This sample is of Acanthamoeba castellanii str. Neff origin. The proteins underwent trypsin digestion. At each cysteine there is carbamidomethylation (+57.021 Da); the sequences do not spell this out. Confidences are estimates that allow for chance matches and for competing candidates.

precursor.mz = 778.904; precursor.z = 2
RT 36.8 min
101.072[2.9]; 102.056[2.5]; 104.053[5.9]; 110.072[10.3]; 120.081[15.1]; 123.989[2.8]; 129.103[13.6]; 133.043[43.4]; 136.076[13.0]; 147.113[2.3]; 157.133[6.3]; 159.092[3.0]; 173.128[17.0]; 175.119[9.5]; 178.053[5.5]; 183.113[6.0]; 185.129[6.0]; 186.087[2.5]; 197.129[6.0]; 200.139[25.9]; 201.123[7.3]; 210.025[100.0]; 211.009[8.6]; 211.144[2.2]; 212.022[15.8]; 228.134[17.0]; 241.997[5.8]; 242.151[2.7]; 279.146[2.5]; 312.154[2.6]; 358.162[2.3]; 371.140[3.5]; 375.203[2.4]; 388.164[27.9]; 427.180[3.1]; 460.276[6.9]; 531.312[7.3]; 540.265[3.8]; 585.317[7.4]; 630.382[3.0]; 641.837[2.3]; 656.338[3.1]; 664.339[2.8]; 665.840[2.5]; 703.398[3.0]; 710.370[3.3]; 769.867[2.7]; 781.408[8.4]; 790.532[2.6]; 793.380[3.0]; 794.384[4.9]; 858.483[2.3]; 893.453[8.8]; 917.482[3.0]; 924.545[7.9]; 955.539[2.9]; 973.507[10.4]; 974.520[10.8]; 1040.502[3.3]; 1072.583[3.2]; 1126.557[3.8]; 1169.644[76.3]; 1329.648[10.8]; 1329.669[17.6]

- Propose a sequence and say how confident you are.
  * NLCPVDDLVAAIEK | firm, 99%

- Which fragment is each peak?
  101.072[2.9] [?]; 102.056[2.5] [imm(E)]; 104.053[5.9] [?]; 110.072[10.3] [?]; 120.081[15.1] [?]; 123.989[2.8] [?]; 129.103[13.6] [y1-H2O]; 133.043[43.4] [imm(C(cam))]; 136.076[13.0] [?]; 147.113[2.3] [y1]; 157.133[6.3] [?]; 159.092[3.0] [?]; 173.128[17.0] [?]; 175.119[9.5] [?]; 178.053[5.5] [?]; 183.113[6.0] [?]; 185.129[6.0] [?]; 186.087[2.5] [?]; 197.129[6.0] [?]; 200.139[25.9] [a2]; 201.123[7.3] [?]; 210.025[100.0] [?]; 211.009[8.6] [?]; 211.144[2.2] [?]; 212.022[15.8] [?]; 228.134[17.0] [b2]; 241.997[5.8] [?]; 242.151[2.7] [VAA internal]; 279.146[2.5] [?]; 312.154[2.6] [PVD internal]; 358.162[2.3] [?]; 371.140[3.5] [b3-NH3]; 375.203[2.4] [?]; 388.164[27.9] [b3]; 427.180[3.1] [PVDD internal]; 460.276[6.9] [y4]; 531.312[7.3] [y5]; 540.265[3.8] [PVDDL internal]; 585.317[7.4] [y11^2]; 630.382[3.0] [y6]; 641.837[2.3] [?]; 656.338[3.1] [y12-H2O^2]; 664.339[2.8] [?]; 665.840[2.5] [?]; 703.398[3.0] [?]; 710.370[3.3] [?]; 769.867[2.7] [?]; 781.408[8.4] [?]; 790.532[2.6] [?]; 793.380[3.0] [?]; 794.384[4.9] [?]; 858.483[2.3] [y8]; 893.453[8.8] [?]; 917.482[3.0] [?]; 924.545[7.9] [?]; 955.539[2.9] [?]; 973.507[10.4] [?]; 974.520[10.8] [?]; 1040.502[3.3] [?]; 1072.583[3.2] [y10]; 1126.557[3.8] [?]; 1169.644[76.3] [y11]; 1329.648[10.8] [?]; 1329.669[17.6] [y12]

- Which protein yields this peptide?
  Clathrin heavy chain (ACA1_167070, L8H0U7), residues 837 to 850.

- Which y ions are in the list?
  y1, y4, y5, y6, y8, y10, y11 and y12.

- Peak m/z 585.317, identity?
  m/z: 585.317 | Ion: y11^2 | Description: the last 11 residues (PVDDLVAAIEK), charge 2+